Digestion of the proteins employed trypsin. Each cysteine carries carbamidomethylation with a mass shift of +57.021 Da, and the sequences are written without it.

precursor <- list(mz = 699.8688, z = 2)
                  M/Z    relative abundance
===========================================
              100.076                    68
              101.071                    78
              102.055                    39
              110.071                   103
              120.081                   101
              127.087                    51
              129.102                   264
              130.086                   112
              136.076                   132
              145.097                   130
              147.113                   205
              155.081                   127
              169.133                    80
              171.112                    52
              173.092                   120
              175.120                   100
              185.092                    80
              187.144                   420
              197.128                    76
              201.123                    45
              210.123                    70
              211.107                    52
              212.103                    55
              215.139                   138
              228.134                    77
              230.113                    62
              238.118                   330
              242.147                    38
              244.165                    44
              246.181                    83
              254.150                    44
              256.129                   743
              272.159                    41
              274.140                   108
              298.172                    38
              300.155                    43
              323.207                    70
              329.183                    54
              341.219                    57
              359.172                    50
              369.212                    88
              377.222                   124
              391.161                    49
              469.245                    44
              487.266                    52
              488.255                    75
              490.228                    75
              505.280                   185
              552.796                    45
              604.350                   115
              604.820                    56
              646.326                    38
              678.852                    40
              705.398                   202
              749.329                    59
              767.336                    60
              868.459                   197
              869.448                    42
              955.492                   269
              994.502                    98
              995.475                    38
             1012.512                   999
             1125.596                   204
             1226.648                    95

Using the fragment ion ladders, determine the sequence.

The precursor m/z of 699.8688 at charge 2+ translates to a neutral mass of 1397.723 Da.

y series read C-terminus first; origin at water plus a proton (19.018):
y1 147.113: +128.095 = K
y2 246.181: +99.068 = V
y3 377.222: +131.041 = M
y4 505.280: +128.058 = Q
y5 604.350: +99.070 = V
y6 705.398: +101.048 = T
y7 868.459: +163.061 = Y
y8 955.492: +87.033 = S
y9 1012.512: +57.020 = G
y10 1125.596: +113.084 = L/I
y11 1226.648: +101.052 = T
Remaining mass between the last y ion and MH+: 172.08 = perhaps A + T (order unknown)

Starting from a proton (1.007), the b series reads from the N-terminus:
b2 173.092: +172.085 = perhaps A + T (order unknown)
b3 274.140: +101.048 = T

The steps fix [gap 172.085]TLGSYTVQMVK, where a mass stands for residues that they leave open. L is written for L/I.

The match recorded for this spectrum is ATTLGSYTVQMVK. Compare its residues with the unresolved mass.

AT weighs 172.085, for the gap of 172.085.
Calculated mass 1397.722 Da; observed 1397.723 Da.

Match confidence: high
Fragment ions:
y_9 1012.512
b_3-H2O 256.129
internal TL-CO 187.144
y_8 955.492
y_1-H2O 129.102
y_1 147.113
y_10 1125.596
y_6 705.398
y_7 868.459
y_4 505.280
internal TL 215.139
immonium Y 136.076
a_2 145.097
b_2-H2O 155.081
y_3 377.222
b_2 173.092
y_5 604.350
y_1-NH3 130.086
b_3 274.140
y_9-H2O 994.502
y_11 1226.648
b_4-H2O 369.212
y_2 246.181
immonium Q 101.071
internal VQ 228.134
internal TL-H2O 197.128
y_4-NH3 488.255
y_11-H2O++ 604.820
internal TVQ 329.183
y_4-H2O 487.266
internal LG 171.112
internal VQM 359.172
internal TV 201.123
y_8-H2O++ 469.245
internal TLG-H2O 254.150
internal TLG 272.159